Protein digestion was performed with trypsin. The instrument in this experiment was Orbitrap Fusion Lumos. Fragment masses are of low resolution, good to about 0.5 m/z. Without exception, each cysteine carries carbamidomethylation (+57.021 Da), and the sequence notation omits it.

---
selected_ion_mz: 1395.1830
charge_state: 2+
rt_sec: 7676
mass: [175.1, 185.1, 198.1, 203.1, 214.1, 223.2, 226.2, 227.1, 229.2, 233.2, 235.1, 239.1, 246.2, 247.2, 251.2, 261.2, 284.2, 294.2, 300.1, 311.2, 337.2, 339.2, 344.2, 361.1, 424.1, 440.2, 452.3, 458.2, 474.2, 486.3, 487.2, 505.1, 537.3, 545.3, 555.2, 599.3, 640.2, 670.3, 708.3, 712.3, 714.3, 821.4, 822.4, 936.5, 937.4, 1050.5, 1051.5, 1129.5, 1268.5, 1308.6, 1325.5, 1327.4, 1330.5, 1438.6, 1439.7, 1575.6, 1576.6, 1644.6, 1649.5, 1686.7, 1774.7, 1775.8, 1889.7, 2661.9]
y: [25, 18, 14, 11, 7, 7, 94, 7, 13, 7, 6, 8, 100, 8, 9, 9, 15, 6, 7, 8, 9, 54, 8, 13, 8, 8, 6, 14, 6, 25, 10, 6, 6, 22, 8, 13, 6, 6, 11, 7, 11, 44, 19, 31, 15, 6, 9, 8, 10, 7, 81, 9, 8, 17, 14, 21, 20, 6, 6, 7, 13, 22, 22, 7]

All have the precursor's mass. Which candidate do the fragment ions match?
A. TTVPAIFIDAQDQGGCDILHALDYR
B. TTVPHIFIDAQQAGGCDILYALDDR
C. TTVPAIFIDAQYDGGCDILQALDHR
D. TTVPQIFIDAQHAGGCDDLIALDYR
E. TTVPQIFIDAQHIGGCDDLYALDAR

TTVPQIFIDAQHIGGCDDLYALDAR, labeled E.

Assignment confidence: secure, 99%
Peak identities: 246.2 = y2; 1325.5 = y12; 821.4 = y7; 936.5 = y8; 175.1 = y1 or a2; 545.3 = y5; 1889.7 = y17; 1575.6 = y14; 1576.6 = y14 13C; 822.4 = y7 13C; 185.1 = b2-H2O; 1438.6 = y13; 937.4 = y8 13C; 284.2 = b3-H2O; 1439.7 = y13 13C; 361.1 = y3; 229.2 = y2-NH3; 1774.7 = y16; 203.1 = b2; 708.3 = y6; 1268.5 = y11; 1051.5 = y9; 344.2 = y3-NH3; 1686.7 = y15-NH3; 1308.6 = y12-NH3; 474.2 = y4; 640.2 = b6